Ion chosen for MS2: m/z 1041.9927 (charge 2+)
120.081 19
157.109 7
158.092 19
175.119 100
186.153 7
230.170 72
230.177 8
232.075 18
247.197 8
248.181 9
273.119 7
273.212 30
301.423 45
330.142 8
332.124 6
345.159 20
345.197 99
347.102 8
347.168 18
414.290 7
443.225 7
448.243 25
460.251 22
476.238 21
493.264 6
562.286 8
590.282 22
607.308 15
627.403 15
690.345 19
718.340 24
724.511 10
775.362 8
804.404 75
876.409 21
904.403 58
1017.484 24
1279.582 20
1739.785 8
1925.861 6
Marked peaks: 175.119 = y1, 347.168 = y3, 460.251 = y4, 804.404 = y7, 345.197 = b1, 476.238 = b2, 590.282 = b3, 718.340 = b4, 775.362 = b5, 904.403 = b6, 1017.484 = b7, 1279.582 = b9, 157.109 = y1-H2O, 158.092 = y1-NH3, 273.119 = y2-NH3, 330.142 = y3-NH3, 443.225 = y4-NH3, 448.243 = a2, 562.286 = a3, 690.345 = a4, 876.409 = a6, 232.075 = internal C[+57.0215]A, 345.159 = internal C[+57.0215]AL, 347.102 = internal DC[+57.0215]A, 120.081 = imm F, 230.170 = cleaved tag
Best match: [+229.1629]-DMNQGELFDC[+57.0215]ALLGDR
How sure: firm
Modifications: a TMT 6/10/11-plex tag on the N-terminus and carbamidomethylation on C10; Elemental formula: C84[13C]4H140N23[15N]O30S2; Cleavages seen: 11 of 15; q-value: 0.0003; Protein: Deubiquitinating protein VCPIP1 (Vcpip1, Q8CDG3); Species: Mus musculus

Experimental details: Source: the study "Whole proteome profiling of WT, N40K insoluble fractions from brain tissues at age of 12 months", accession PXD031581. The origin of the sample is Mus musculus. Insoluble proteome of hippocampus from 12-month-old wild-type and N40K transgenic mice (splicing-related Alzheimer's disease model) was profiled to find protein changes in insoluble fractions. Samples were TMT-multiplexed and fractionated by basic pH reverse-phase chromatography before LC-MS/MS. Sample conditions: run type: fraction series; material: hippocampus; time: 12 months of age; extract: RIPA-insoluble fraction (8 M urea, 2% SDS); tmt mix: wild type and N40K transgenic; fraction: 34. The peptides result from digestion with trypsin. Tandem mass spectra were obtained on Q Exactive HF by means of HCD fragmentation.